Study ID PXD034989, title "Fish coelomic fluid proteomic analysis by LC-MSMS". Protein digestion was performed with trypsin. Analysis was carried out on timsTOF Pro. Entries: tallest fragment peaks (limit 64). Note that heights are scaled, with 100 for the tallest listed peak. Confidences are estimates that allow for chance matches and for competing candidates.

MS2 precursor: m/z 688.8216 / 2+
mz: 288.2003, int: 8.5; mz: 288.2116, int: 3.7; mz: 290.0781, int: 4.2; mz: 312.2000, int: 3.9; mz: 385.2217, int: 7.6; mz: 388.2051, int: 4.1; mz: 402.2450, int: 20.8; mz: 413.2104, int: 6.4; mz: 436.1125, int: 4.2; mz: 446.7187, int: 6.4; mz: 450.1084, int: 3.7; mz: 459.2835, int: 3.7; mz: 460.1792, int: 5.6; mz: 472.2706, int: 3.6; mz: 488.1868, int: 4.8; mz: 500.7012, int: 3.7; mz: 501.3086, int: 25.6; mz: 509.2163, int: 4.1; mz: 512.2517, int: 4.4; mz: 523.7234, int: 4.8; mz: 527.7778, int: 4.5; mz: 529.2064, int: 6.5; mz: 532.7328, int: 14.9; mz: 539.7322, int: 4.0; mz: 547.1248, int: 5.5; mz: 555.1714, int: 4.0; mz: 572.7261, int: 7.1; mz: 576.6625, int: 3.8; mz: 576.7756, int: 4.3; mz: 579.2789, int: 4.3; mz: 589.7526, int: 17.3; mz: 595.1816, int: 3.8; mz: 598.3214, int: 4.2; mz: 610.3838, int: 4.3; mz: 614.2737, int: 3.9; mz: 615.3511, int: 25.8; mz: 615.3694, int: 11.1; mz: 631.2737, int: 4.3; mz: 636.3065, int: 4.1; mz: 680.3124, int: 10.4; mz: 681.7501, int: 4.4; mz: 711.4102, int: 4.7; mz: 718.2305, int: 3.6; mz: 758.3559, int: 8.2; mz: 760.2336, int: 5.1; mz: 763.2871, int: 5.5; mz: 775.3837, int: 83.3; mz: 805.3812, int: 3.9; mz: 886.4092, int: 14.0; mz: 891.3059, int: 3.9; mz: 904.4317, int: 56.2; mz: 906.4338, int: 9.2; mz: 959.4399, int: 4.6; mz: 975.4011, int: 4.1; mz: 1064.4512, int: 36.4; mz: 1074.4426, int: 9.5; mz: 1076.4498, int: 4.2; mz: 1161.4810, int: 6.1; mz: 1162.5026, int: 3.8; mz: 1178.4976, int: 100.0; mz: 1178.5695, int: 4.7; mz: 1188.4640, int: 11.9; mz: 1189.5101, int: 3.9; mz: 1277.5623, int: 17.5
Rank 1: VVNC(cam)EC(cam)NVNLR, very strong, 99%
Formula: C54H93N19O19S2
Calculated monoisotopic mass: 1375.6337 Da
Error: -3.6 ppm
Share of listed intensity explained: 70%
Bond coverage: 9 of 10
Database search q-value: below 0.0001
Order not shown by the fragments: L10-R11
Marked peaks: [(288.20, "y2"), (290.08, "int(C(cam)E)"), (385.22, "y3-NH3"), (388.21, "y6²⁺"), (402.25, "y3"), (450.11, "int(C(cam)EC(cam))"), (488.19, "int(C(cam)NVN)"), (501.31, "y4"), (523.72, "y8-H2O²⁺"), (532.73, "y8²⁺"), (589.75, "y9²⁺"), (598.32, "y5-NH3"), (615.35, "y5"), (680.31, "p-NH3²⁺"), (758.36, "y6-NH3"), (775.38, "y6"), (886.41, "y7-H2O"), (904.43, "y7"), (975.40, "b8"), (1064.45, "y8"), (1161.48, "y9-NH3"), (1178.50, "y9"), (1277.56, "y10")]